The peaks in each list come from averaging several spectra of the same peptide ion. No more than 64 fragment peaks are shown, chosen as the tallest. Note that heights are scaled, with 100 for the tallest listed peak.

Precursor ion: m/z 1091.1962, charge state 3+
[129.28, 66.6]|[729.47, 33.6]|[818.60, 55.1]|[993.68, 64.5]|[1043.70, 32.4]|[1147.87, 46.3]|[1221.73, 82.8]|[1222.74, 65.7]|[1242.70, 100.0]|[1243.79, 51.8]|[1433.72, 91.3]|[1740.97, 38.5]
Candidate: WASN(deam)AFHNMQVFPPGSGTVHQVNLEYLAR, long shot, 15%; or WASNAFHNMQVFPPGSGTVHQ(deam)VNLEYLAR, long shot, 15%; or WASNAFHN(deam)MQVFPPGSGTVHQVNLEYLAR, long shot, 10%; or WASNAFHNMQVFPPGSGTVHQVN(deam)LEYLAR, long shot, 5%; or another sequence or form, toss-up, 55%
The doubt is over which residue is modified.
Fragment matches (top candidate): 1147.87 -> b21^2 | 1242.70 -> y10 | 1243.79 -> y10+i | 1740.97 -> y16

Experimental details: Organism(s): Zea mays. Method used for fragmentation: HCD. Fragment m/z values are accurate only to about 0.5.